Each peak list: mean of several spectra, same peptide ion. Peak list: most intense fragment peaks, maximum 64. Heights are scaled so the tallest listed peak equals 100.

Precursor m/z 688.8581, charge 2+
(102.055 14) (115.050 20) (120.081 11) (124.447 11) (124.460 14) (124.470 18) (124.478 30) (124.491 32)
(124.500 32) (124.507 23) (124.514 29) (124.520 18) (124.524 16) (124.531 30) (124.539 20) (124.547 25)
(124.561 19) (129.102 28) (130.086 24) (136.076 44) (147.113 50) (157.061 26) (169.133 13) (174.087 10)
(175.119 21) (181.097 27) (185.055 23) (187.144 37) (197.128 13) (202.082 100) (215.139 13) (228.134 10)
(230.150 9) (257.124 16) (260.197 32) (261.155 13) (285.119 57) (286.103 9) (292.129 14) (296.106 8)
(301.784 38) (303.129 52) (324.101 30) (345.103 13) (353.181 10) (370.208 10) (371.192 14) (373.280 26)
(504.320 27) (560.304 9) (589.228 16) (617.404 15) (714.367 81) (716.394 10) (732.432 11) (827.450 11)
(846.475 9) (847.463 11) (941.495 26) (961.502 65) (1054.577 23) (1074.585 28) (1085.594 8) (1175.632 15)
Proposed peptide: SNTLN(+0.98)NDIMLIK
Estimated confidence: low
Other candidates: SNTLNN(+0.98)DIMLIK - low
The fragments leave the site open.
Ions assigned (top candidate): {"y1-18": 129.102, "y1-17": 130.086, "y1": 147.113, "a2": 174.087, "b2-17": 185.055, "b2": 202.082, "y2": 260.197, "b3-18": 285.119, "b3-17": 286.103, "b3": 303.129, "N(+0.98)ND internal": 345.103, "y3": 373.280, "y4": 504.320, "y5": 617.404, "y6": 732.432, "y7": 846.475, "y8": 961.502, "y9": 1074.585, "y10": 1175.632}

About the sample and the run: Sample source (organism): Escherichia coli. For these spectra the fragmentation method was HCD.